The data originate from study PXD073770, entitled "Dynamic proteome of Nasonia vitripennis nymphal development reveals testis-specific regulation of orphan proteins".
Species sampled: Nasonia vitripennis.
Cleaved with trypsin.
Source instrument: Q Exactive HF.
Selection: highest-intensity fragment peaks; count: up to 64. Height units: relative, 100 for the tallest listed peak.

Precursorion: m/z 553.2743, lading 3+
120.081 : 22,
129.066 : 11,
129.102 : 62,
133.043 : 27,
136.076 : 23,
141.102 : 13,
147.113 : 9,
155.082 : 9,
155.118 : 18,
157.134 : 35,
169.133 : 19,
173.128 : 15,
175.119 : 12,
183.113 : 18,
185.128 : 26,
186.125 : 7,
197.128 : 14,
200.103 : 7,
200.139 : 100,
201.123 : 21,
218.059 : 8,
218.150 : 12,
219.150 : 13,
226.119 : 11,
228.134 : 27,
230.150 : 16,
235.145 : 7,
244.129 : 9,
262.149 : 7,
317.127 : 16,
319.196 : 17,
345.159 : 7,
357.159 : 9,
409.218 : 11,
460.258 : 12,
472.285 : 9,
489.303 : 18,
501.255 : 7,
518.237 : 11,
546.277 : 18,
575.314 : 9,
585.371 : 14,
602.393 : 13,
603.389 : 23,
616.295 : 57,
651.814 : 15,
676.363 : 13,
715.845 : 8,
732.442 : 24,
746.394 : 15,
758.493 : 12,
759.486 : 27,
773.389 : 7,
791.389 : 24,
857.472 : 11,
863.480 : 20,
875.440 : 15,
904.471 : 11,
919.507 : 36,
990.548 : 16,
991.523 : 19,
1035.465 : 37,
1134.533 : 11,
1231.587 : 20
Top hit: NIGAAPVC[Carbamidomethyl]ESIHFSR (99%)
Formula: C71H112N22O22S; Matched intensity: 37%; Source protein: Methylosome protein 50 (A0A7M7G125); Species: Nasonia vitripennis; Order not shown by the fragments: N1-I2, G3-A4, S10-I11
Peak annotations:
mz,ion
120.081,F immonium
133.043,C(cam) immonium
175.119,y1
200.103,GAA internal
200.139,a2
228.134,b2
262.149,y2
357.159,PVC[Carbamidomethyl] internal
409.218,y3
518.237,y8++
546.277,y4
616.295,y10++
651.814,y11++
715.845,y13++
746.394,y6
875.440,y7
1035.465,y8
1134.533,y9
1231.587,y10